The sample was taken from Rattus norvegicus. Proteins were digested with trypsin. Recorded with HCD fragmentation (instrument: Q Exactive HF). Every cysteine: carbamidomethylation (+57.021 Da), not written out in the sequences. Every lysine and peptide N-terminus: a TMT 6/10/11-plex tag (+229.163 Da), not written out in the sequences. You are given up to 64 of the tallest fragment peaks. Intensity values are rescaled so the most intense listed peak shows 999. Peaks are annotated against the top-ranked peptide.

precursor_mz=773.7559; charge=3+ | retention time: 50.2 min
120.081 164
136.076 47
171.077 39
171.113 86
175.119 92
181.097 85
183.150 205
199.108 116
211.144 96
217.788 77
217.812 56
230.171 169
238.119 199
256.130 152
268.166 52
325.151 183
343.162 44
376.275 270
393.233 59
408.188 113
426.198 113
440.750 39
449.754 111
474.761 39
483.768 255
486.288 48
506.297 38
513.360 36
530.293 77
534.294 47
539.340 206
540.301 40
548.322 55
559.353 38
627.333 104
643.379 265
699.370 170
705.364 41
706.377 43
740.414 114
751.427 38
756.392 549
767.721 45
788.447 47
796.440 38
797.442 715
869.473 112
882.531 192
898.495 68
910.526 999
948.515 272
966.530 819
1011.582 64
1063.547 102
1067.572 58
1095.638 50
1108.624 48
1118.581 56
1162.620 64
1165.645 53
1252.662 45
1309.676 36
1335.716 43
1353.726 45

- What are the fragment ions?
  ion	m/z
imm(F)	120.081
imm(Y)	136.076
internal-LG	171.113
internal-PT-H2O	181.097
internal-LP-CO	183.150
internal-PT	199.108
internal-LP	211.144
intact tag	230.171
internal-PTG-H2O	238.119
internal-PTG	256.130
internal-GLP	268.166
internal-PTGS	343.162
y1+	376.275
b1+	393.233
y6++	483.768
y7++	534.294
y2+	539.340
b2+	540.301
b3+	627.333
y3+	699.370
y11++	705.364
b4+	740.414
y4+	756.392
b5+	797.442
y5+	869.473
a6+	882.531
b6+	910.526
y6+	966.530
y7+	1067.572
b8+	1108.624
b9+	1165.645
b10+	1252.662
b11-H2O+	1335.716
b11+	1353.726

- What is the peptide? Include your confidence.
  YFSLGLPTGSTPLGCYK
Estimated confidence: confident, 99%

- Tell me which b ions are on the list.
  b1, b2, b3, b4, b5, b6, b8, b9, b10 and b11.

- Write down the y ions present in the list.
  y1, y2, y3, y4, y5, y6, y7 and y11.